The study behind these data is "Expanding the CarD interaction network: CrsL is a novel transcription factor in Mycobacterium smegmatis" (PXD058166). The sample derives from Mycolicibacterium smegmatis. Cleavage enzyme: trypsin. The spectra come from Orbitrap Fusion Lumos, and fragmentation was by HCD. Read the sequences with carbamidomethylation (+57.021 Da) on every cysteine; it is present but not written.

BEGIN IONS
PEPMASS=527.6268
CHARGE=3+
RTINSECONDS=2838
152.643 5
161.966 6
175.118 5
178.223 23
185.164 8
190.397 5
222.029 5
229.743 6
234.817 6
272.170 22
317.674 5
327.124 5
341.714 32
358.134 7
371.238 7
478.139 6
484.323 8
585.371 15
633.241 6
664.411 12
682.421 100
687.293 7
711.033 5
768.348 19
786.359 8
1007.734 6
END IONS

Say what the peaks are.
y1 (175.118) | y2 (272.170) | y3 (371.238) | y4 (484.323) | y5 (585.371) | y6 (682.421) | y6++ (341.714) | b6 (687.293) | b7 (786.359) | y6-H2O (664.411) | b7-H2O (768.348) | internal-QDN (358.134)

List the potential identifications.
ETVQDNVLPTIVPR
Estimated probability: 0.99
Other candidates: none